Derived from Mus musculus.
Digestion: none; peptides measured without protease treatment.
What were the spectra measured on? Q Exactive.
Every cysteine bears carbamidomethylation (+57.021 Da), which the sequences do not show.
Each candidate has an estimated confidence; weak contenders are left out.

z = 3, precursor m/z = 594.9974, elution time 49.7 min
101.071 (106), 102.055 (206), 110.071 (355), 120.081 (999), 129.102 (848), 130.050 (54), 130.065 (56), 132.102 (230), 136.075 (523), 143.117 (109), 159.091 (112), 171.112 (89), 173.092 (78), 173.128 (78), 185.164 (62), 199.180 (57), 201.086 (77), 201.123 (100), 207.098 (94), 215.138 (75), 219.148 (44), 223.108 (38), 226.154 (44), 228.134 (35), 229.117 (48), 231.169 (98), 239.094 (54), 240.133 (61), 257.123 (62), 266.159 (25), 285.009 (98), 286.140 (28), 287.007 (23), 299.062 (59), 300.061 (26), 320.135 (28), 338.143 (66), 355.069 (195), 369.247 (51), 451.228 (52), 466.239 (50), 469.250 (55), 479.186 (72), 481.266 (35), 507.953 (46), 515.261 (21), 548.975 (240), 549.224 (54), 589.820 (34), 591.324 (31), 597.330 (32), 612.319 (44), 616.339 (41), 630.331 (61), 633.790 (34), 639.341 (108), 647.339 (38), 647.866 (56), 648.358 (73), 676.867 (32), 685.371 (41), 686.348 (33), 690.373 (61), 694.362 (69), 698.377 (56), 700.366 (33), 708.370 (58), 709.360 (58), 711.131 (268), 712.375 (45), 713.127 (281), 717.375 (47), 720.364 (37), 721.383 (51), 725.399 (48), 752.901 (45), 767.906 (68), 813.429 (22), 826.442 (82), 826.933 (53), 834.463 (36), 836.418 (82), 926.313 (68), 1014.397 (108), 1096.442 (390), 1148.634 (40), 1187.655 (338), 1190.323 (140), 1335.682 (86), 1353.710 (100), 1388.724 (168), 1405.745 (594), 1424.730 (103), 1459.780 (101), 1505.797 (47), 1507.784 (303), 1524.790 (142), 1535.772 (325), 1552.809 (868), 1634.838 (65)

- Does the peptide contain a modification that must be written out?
  No, none to report.

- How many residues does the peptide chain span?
  Number of residues: 15.

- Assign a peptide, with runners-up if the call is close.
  {"AEHKEIQKLAEQFVL": 0.99}

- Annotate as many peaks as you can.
  immonium Q	101.07
immonium E	102.06
immonium H	110.07
immonium F	120.08
y1+	132.10
a2+	173.09
b2+	201.09
y2+	231.17
b3-H2O+	320.14
b3+	338.14
b4+	466.24
b11-H2O++	630.33
b11++	639.34
b12-H2O++	694.36
b6+	708.37
b13-H2O++	767.91
b14++	826.44
b7+	836.42
b10+	1148.63
b12-NH3+	1388.72
b12+	1405.75
b13-NH3+	1535.77
b13+	1552.81
b14-NH3+	1634.84

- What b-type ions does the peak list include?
  b2, b3, b4, b6, b7, b10, b11, b12, b13 and b14.

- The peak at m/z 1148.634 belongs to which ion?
  mz=1148.634; ion=b10+; description=the first 10 residues (AEHKEIQKLA), charge 1+

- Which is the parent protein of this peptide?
  Anterior gradient protein 2 homolog (Agr2, O88312), residues 92 to 106.